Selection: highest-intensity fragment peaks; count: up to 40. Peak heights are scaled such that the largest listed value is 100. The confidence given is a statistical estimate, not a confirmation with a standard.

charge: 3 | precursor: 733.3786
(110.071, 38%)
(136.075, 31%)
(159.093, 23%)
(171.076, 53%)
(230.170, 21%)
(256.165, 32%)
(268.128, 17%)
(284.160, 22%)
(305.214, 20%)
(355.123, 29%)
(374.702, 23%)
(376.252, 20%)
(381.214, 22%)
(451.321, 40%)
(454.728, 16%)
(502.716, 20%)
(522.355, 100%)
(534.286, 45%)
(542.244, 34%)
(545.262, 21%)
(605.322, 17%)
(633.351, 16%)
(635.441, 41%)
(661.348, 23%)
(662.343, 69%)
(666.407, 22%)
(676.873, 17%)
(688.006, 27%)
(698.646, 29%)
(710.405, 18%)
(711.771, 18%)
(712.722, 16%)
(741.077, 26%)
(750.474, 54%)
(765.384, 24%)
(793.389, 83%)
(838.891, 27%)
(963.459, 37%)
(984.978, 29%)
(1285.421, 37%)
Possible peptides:
1) [TMTpro]-GGDAGMP[Oxidation]GIEENDLAK[TMTpro], 65%
2) [TMTpro]-GGDAGM[Oxidation]PGIEENDLAK[TMTpro], 30%
Positional isomers that this scan does not fully resolve.
Protein: Protein GOLM2 (GOLM2, Q6P4E1); Position in protein: 246-261; Neutral mass: 2197.114 Da
Fragment assignments under the best match:
(110.071, 38%) = ?
(136.075, 31%) = ?
(159.093, 23%) = ?
(171.076, 53%) = ?
(230.170, 21%) = ?
(256.165, 32%) = ?
(268.128, 17%) = ?
(284.160, 22%) = int(P[Oxidation]GI)
(305.214, 20%) = intact tag
(355.123, 29%) = ?
(374.702, 23%) = ?
(376.252, 20%) = ?
(381.214, 22%) = ?
(451.321, 40%) = y1
(454.728, 16%) = ?
(502.716, 20%) = ?
(522.355, 100%) = y2
(534.286, 45%) = b3
(542.244, 34%) = int(P[Oxidation]GIEE)
(545.262, 21%) = ?
(605.322, 17%) = b4
(633.351, 16%) = ?
(635.441, 41%) = y3
(661.348, 23%) = ?
(662.343, 69%) = b5
(666.407, 22%) = ?
(676.873, 17%) = ?
(688.006, 27%) = ?
(698.646, 29%) = ?
(710.405, 18%) = ?
(711.771, 18%) = ?
(712.722, 16%) = ?
(741.077, 26%) = ?
(750.474, 54%) = y4
(765.384, 24%) = ?
(793.389, 83%) = b6
(838.891, 27%) = ?
(963.459, 37%) = b8
(984.978, 29%) = ?
(1285.421, 37%) = ?

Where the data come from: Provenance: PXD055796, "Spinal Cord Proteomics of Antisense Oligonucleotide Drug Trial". The sample was prepared from Homo sapiens. The sample: run type: fraction series; material: spinal cord tissue; extract: high-pH reversed-phase peptide fraction; fraction: 49. Peptides were generated by digestion with trypsin. Mass spectrometer: Orbitrap Astral. Fragmentation method: HCD.